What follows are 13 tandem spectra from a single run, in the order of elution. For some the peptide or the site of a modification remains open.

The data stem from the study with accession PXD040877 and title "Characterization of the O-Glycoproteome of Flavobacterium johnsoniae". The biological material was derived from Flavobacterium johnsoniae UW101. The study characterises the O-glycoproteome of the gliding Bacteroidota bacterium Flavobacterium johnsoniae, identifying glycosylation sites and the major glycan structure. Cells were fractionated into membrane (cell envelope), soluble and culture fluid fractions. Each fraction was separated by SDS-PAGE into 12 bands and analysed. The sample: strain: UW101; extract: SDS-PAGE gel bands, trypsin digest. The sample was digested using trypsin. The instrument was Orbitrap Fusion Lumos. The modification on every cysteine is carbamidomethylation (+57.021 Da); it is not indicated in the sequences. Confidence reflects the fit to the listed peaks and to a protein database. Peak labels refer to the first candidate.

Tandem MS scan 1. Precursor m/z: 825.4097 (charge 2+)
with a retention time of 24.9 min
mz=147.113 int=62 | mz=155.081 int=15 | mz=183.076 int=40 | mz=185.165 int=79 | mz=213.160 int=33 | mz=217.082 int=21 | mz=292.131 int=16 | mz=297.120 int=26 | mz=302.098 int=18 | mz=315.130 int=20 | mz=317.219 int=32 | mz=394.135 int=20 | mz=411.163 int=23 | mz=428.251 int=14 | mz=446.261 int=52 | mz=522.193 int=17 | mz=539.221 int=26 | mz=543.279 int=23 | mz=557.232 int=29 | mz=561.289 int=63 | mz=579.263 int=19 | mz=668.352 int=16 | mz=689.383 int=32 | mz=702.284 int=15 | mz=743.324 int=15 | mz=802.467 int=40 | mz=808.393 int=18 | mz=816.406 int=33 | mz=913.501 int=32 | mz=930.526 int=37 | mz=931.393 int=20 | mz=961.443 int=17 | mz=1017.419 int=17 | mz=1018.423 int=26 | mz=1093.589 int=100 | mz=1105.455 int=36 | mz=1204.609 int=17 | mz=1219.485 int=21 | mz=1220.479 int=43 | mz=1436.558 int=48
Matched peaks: y9+ = 1093.59; y5+ = 561.29; y1+ = 147.11; y4+ = 446.26; b2-H2O+ = 183.08; y7+ = 802.47; y8+ = 930.53; p-H2O++ = 816.41; y3+ = 317.22; y6+ = 689.38; y8-NH3+ = 913.50; b5+ = 557.23; b3-H2O+ = 297.12; b5-H2O+ = 539.22; y5-H2O+ = 543.28; b4-H2O+ = 411.16; b3+ = 315.13; int(DEG) = 302.10; b8+ = 961.44; int(QY) = 292.13; y11++ = 668.35; b6-H2O+ = 702.28; y4-H2O+ = 428.25
Proposed sequence: (+42.01)-TGNNQYQLKDEGIK
Confidence: high
Close rivals: none found

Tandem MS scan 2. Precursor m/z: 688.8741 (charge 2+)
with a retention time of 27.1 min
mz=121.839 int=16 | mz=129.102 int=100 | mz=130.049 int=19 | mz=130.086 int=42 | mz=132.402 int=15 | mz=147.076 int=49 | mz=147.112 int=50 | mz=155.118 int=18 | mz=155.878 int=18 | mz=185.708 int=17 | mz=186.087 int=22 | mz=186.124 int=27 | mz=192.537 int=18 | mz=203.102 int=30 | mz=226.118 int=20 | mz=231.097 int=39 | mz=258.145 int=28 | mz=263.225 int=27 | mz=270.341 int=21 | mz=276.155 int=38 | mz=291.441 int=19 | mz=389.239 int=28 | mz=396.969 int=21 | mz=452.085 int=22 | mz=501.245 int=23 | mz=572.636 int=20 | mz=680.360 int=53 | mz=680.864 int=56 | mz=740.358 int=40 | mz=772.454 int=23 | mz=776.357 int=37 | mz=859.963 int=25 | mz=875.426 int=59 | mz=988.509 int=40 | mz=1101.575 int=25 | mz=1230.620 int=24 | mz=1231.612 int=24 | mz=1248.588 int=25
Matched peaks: none made
Proposed sequence: unknown

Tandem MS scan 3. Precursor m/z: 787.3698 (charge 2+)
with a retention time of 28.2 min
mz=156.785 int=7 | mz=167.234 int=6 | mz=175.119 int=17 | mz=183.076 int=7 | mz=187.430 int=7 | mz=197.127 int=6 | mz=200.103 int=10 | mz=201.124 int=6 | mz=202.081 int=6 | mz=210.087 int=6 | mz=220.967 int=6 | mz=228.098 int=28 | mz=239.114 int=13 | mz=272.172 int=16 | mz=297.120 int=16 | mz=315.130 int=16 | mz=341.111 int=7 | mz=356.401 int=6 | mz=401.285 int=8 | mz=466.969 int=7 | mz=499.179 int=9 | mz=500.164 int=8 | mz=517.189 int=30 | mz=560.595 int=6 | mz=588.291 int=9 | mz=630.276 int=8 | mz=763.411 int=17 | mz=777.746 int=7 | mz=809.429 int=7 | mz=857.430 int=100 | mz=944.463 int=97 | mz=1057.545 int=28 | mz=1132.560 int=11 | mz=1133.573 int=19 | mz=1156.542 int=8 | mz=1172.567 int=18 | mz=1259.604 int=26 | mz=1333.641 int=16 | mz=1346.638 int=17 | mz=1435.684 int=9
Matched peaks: y8+ = 857.43; y9+ = 944.46; b5+ = 517.19; y10+ = 1057.55; b2+ = 228.10; y12+ = 1259.60; y11+ = 1172.57; y13+ = 1346.64; y1+ = 175.12; b3+ = 315.13; y2+ = 272.17; b3-H2O+ = 297.12; a2+ = 200.10; b5-H2O+ = 499.18; y5+ = 588.29; b5-NH3+ = 500.16; b6+ = 630.28; b2-H2O+ = 210.09; int(IS) = 201.12
Proposed sequence: (+26.02)-NSSSDISPTAGQMPR
Confidence: high
Close rivals: none found

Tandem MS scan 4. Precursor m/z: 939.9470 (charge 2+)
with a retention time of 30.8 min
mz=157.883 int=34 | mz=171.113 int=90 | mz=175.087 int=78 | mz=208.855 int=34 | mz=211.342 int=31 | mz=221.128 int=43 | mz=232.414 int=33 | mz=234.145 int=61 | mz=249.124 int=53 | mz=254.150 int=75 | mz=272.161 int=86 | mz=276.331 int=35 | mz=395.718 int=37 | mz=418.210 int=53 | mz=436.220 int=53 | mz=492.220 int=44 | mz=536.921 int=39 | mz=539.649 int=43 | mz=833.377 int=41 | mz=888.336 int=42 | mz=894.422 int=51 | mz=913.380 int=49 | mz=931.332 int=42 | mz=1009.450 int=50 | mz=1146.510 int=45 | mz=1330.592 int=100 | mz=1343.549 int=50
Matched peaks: b12+ = 1330.59; b2+ = 171.11; b3+ = 272.16; b3-H2O+ = 254.15; y2+ = 234.15; int(TF) = 249.12; y3+ = 436.22; y3-H2O+ = 418.21; y7+ = 894.42; y8+ = 1009.45; y9+ = 1146.51; int(TF-CO) = 221.13
Proposed sequence: AVTFVTNHDTDEIW(+15.99)SK
Confidence: high
Close rivals: none found

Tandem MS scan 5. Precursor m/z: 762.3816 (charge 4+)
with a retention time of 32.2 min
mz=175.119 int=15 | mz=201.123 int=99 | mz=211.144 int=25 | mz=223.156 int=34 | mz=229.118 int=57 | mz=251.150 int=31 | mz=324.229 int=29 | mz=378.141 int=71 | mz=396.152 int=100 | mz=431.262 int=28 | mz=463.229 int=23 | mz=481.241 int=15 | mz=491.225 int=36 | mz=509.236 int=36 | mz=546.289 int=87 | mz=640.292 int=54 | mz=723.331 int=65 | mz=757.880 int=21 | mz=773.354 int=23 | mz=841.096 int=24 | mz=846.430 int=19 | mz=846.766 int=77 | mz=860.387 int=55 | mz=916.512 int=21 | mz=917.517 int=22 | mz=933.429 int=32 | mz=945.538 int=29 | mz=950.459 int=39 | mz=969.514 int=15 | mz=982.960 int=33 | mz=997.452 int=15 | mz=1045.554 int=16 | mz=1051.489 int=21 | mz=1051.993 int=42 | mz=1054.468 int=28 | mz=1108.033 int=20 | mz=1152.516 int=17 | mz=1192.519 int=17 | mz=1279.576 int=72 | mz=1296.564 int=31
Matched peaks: b3+ = 396.15; y23+++ = 846.77; y12+ = 1279.58; b3-H2O+ = 378.14; y8+ = 860.39; y12++ = 640.29; y19++ iso1 = 1051.99; b4+ = 509.24; b4-H2O+ = 491.23; int(HI-CO) = 223.16; y18++ = 982.96; y17++ = 933.43; int(HI) = 251.15; int(IPI) = 324.23; b8+ = 945.54; y10+ = 1054.47; int(IP) = 211.14; y7+ = 773.35; p-H2O++++ = 757.88; y19++ = 1051.49; y20++ = 1108.03; y9+ = 997.45; y1+ = 175.12; a4+ = 481.24
Proposed sequence: EEHIPILIHVN(+0.98)ELTQPQGHSTSGSHER
Confidence: moderate
Close rivals: EEHIPILIHVNELTQ(+0.98)PQGHSTSGSHER - very low

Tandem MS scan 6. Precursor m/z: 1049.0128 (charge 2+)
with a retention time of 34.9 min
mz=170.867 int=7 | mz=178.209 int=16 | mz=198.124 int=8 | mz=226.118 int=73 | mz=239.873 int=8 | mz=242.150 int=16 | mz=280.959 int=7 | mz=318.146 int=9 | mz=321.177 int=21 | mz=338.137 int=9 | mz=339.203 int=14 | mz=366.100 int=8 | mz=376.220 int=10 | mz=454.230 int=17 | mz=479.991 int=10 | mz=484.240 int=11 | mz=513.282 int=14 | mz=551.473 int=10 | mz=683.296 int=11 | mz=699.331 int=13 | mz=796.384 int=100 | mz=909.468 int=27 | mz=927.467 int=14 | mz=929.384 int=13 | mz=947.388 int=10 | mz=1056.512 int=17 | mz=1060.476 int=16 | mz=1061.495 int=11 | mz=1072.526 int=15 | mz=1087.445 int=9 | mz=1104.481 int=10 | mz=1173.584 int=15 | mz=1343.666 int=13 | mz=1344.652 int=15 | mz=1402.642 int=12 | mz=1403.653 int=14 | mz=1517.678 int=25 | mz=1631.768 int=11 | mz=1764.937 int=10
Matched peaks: y8+ = 796.38; int(QP) = 226.12; y9+ = 909.47; y15+ = 1517.68; y3+ = 321.18; int(PQID) = 454.23; b2+ = 242.15; y11+ = 1173.58; y10+ = 1072.53; y14+ iso1 = 1403.65; b3+ = 339.20; y7+ = 699.33; y14+ = 1402.64; y4+ = 484.24; int(YSS) = 338.14; int(QP-CO) = 198.12
Proposed sequence: LQPQIDGGN(+0.98)TYLPSGAYSSK
Confidence: high
Close rivals: none found

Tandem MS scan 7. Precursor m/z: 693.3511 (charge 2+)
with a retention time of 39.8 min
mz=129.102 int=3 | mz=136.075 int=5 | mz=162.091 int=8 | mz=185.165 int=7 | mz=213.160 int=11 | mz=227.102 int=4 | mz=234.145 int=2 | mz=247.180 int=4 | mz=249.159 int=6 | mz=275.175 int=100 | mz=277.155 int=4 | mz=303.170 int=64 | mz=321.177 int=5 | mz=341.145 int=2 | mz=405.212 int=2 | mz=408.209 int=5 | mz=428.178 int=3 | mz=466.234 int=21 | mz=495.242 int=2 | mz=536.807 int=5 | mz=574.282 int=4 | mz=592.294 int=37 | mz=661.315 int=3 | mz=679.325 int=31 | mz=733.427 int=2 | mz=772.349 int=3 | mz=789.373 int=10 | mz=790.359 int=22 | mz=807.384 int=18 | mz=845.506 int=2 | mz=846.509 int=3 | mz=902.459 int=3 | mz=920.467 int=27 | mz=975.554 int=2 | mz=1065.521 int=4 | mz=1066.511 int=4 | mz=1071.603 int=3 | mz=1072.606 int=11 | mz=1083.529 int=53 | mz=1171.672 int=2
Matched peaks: a2+ = 275.18; b2+ = 303.17; y10+ = 1083.53; y6+ = 592.29; y7+ = 679.33; y9+ = 920.47; y8-NH3+ = 790.36; b3+ = 466.23; y8+ = 807.38; y8-H2O+ = 789.37; a1+ = 162.09; int(LY-CO) = 249.16; y4+ = 408.21; imm Y = 136.08; y3+ = 321.18; y10-NH3+ = 1066.51; y6-H2O+ = 574.28; b9+ = 1065.52; int(LY) = 277.16; y7-H2O+ = 661.32; y1-H2O+ = 129.10; y9-H2O+ = 902.46; y2+ = 234.15; y5+ = 495.24; int(YIQ) = 405.21
Proposed sequence: (+26.02)-YLYIQSPSSSSK
Confidence: moderate
Close rivals: none found

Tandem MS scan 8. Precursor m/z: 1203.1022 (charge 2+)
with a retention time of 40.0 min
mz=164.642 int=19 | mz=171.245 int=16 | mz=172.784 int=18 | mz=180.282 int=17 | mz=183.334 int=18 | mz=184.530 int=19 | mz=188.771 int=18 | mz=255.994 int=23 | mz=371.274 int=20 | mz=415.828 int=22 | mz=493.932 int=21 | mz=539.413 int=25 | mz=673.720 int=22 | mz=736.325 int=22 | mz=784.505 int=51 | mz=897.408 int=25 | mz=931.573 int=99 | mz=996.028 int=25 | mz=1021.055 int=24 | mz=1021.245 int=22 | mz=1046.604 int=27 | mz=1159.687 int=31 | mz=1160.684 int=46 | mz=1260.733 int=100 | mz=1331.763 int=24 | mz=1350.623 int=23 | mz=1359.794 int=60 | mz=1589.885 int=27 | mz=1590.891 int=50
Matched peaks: y11+ = 1260.73; y8+ = 931.57; y12+ = 1359.79; y7+ = 784.51; y14+ iso1 = 1590.89; y10+ iso1 = 1160.68; y10+ = 1159.69; y9+ = 1046.60; y14+ = 1589.89
Proposed sequence: TGTDYNYTEVTIDFPTKALVR isolated at M+1
Confidence: moderate
Close rivals: TGTDYN(+0.98)YTEVTIDFPTKALVR - very low

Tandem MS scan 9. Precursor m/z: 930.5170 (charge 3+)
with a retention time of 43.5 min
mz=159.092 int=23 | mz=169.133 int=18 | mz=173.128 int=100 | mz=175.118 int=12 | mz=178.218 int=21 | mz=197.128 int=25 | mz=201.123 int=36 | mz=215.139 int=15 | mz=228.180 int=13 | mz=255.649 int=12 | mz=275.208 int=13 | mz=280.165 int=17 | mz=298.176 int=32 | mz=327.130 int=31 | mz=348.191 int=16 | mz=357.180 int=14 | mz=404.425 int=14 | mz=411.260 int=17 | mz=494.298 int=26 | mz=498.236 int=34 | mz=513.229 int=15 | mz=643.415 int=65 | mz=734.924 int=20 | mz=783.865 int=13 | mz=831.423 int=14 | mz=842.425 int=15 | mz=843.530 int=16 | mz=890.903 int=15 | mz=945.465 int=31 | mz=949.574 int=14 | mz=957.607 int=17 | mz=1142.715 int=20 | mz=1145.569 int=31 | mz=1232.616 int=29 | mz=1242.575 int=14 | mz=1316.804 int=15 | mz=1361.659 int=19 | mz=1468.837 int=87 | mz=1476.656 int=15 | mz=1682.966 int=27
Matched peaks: a2+ = 173.13; y14+ = 1468.84; y6+ = 643.42; b2+ = 201.12; int(PVT) = 298.18; int(PND) = 327.13; y16+ = 1682.97; int(PV) = 197.13; y14++ = 734.92; y11+ = 1142.72; int(PV-CO) = 169.13; int(PVTI) = 411.26; int(PVT-H2O) = 280.17; y8+ = 843.53; b3+ = 348.19; int(PNDSV) = 513.23; int(TI) = 215.14; y2+ = 275.21
Proposed sequence: TVFSSSSPVTITIPNDSVISLPIGTKK isolated at M+1
Confidence: high
Close rivals: none found

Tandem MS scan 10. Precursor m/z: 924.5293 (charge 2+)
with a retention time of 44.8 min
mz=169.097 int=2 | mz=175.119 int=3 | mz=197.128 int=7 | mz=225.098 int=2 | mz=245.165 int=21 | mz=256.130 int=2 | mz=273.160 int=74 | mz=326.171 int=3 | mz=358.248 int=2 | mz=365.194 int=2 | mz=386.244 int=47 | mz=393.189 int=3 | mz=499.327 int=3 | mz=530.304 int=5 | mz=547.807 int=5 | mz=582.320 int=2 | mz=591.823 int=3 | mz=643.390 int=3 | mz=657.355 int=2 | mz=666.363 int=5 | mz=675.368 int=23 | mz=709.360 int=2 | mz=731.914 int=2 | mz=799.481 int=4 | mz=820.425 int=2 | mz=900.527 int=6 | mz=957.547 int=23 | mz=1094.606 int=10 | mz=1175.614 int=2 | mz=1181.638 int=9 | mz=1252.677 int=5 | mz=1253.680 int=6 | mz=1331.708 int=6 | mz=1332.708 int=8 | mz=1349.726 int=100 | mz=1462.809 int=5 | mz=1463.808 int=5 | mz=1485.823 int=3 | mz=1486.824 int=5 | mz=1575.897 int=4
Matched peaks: y15+ = 1349.73; b2+ = 273.16; b3+ = 386.24; y15++ = 675.37; y11+ = 957.55; a2+ = 245.17; y12+ = 1094.61; y13+ = 1181.64; y15-NH3+ = 1332.71; y10+ = 900.53; y14+ iso1 = 1253.68; y15-H2O+ = 1331.71; y14+ = 1252.68; b16-H2O+ iso1 = 1486.82; y16+ iso1 = 1463.81; y6+ = 530.30; y16+ = 1462.81; y12++ = 547.81; y15-H2O++ = 666.36; y17+ = 1575.90; y9+ = 799.48; b16-H2O+ = 1485.82; y1+ = 175.12; int(PASH) = 393.19; y7+ = 643.39; b4+ = 499.33; y16++ = 731.91; int(PAS) = 256.13; int(SH) = 225.10; int(PA) = 169.10; y13-H2O++ = 582.32; a3+ = 358.25
Proposed sequence: (+26.02)-VFLIPASHGTGVIAGGAVR
Confidence: high
Close rivals: none found

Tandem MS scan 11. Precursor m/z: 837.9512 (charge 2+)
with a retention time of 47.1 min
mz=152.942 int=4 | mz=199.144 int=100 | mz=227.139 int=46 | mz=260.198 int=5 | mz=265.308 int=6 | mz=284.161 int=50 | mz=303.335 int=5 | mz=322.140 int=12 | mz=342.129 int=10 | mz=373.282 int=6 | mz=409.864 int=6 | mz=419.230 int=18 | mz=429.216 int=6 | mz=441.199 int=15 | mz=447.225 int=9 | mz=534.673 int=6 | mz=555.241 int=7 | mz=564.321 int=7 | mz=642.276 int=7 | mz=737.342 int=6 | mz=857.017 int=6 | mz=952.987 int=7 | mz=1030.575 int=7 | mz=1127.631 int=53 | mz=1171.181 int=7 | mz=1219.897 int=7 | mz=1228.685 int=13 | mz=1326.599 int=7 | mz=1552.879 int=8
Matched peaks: a2+ = 199.14; y10+ = 1127.63; b3+ = 284.16; b2+ = 227.14; a4+ = 419.23; int(PDEV) = 441.20; y11+ = 1228.69; int(GYT) = 322.14; int(PDE) = 342.13; b4+ = 447.23; y9+ = 1030.58; y10++ = 564.32; int(PDEVN) = 555.24; int(PDEVNS) = 642.28; y3+ = 373.28; b4-H2O+ = 429.22; y2+ = 260.20
Proposed sequence: (+26.02)-SLGYTPDEVNSILLK
Confidence: moderate
Close rivals: none found

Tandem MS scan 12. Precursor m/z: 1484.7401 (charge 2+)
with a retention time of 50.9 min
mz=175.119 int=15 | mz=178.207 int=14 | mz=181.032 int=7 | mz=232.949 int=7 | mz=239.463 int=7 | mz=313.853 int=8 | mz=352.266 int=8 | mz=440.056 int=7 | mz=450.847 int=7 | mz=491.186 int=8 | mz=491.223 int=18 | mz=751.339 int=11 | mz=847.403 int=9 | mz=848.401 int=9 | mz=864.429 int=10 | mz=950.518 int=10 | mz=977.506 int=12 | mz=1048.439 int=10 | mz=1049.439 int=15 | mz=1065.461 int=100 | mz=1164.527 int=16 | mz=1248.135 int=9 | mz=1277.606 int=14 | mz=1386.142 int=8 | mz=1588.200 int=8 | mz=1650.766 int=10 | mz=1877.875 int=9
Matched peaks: y9+ = 1065.46; y4+ = 491.22; y10+ = 1164.53; y9-NH3+ iso1 = 1049.44; y1+ = 175.12; y11+ = 1277.61; b9+ = 977.51; b8+ = 864.43; y9-NH3+ = 1048.44; y14+ = 1650.77; y16+ = 1877.88; b8-NH3+ iso1 = 848.40; b8-NH3+ = 847.40
Proposed sequence: LPASYANFLILNNCVLVPTFNDSNDR isolated at M+1
Confidence: high
Close rivals: none found

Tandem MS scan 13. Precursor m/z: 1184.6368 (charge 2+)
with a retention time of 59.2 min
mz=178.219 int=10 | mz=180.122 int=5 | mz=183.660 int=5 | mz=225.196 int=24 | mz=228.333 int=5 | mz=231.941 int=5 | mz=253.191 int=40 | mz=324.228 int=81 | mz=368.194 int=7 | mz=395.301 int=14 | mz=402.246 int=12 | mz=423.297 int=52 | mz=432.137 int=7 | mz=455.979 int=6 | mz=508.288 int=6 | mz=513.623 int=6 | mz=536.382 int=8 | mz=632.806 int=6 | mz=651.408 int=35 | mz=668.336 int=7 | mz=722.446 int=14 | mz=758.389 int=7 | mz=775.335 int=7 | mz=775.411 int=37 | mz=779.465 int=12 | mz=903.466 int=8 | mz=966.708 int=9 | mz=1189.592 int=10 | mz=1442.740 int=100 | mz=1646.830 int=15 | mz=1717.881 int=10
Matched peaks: y13+ = 1442.74; b3+ = 324.23; b4+ = 423.30; b2+ = 253.19; y6+ = 775.41; b6+ = 651.41; a2+ = 225.20; y15+ = 1646.83; b7+ = 722.45; a4+ = 395.30; b8+ = 779.47; y3+ = 402.25; y10+ = 1189.59; y16+ = 1717.88; y7+ = 903.47; b5+ = 536.38; int(PGVN) = 368.19; y6-NH3+ = 758.39
Proposed sequence: (+26.02)-IIAVLDAGFPGVNTAQPFENLR
Confidence: high
Close rivals: none found